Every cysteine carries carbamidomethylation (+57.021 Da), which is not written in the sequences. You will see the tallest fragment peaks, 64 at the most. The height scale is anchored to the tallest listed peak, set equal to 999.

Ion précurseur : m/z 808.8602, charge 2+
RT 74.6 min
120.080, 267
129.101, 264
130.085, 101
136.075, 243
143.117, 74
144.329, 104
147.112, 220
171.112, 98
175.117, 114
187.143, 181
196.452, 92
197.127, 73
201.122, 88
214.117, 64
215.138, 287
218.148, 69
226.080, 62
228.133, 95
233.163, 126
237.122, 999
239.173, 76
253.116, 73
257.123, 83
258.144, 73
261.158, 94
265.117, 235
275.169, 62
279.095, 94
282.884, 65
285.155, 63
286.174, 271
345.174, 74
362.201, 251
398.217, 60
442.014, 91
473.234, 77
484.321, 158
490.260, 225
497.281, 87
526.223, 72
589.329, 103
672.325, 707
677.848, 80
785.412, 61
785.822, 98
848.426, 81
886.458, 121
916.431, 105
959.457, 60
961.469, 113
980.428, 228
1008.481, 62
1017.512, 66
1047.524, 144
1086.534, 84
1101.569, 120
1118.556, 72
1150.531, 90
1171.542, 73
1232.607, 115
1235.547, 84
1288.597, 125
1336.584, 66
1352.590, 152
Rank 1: TYSDGLDEM[Oxidation]VQSQK
Confidence: almost certain
Modified residues: oxidation on M9; Molecular formula: C66H105N17O28S; Mass error: +1.4 ppm; Explained intensity: 42%; Measured neutral mass: 1615.706 Da; Order not fixed by the main ion series: T1-Y2, S3-D4, G5-L6, D7-M9
Ions assigned:
120.080, 267 (none)
129.101, 264 (y1-H2O)
130.085, 101 (y1-NH3)
136.075, 243 (Y immonium)
143.117, 74 (none)
144.329, 104 (none)
147.112, 220 (y1)
171.112, 98 (none)
175.117, 114 (none)
187.143, 181 (none)
196.452, 92 (none)
197.127, 73 (none)
201.122, 88 (none)
214.117, 64 (none)
215.138, 287 (none)
218.148, 69 (none)
226.080, 62 (none)
228.133, 95 (none)
233.163, 126 (none)
237.122, 999 (a2)
239.173, 76 (none)
253.116, 73 (none)
257.123, 83 (none)
258.144, 73 (y2-NH3)
261.158, 94 (none)
265.117, 235 (b2)
275.169, 62 (y2)
279.095, 94 (none)
282.884, 65 (none)
285.155, 63 (none)
286.174, 271 (none)
345.174, 74 (y3-NH3)
362.201, 251 (y3)
398.217, 60 (none)
442.014, 91 (none)
473.234, 77 (y4-NH3)
484.321, 158 (none)
490.260, 225 (y4)
497.281, 87 (none)
526.223, 72 (none)
589.329, 103 (y5)
672.325, 707 (none)
677.848, 80 (none)
785.412, 61 (none)
785.822, 98 (none)
848.426, 81 (none)
886.458, 121 (none)
916.431, 105 (y8-CH4SO)
959.457, 60 (none)
961.469, 113 (none)
980.428, 228 (y8)
1008.481, 62 (none)
1017.512, 66 (none)
1047.524, 144 (none)
1086.534, 84 (y10-CH4SO)
1101.569, 120 (none)
1118.556, 72 (none)
1150.531, 90 (y10)
1171.542, 73 (none)
1232.607, 115 (none)
1235.547, 84 (none)
1288.597, 125 (y12-CH4SO)
1336.584, 66 (none)
1352.590, 152 (y12)

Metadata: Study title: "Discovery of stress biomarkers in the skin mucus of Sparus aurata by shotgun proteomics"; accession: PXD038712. Origin (species): Sparus aurata. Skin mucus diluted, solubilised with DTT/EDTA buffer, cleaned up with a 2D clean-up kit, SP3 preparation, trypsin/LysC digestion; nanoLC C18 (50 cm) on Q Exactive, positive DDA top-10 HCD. Recorded for this sample: material: skin mucus; treatment: repeated net-handling. Digest: trypsin. The mass spectrometer used for acquisition was Q Exactive.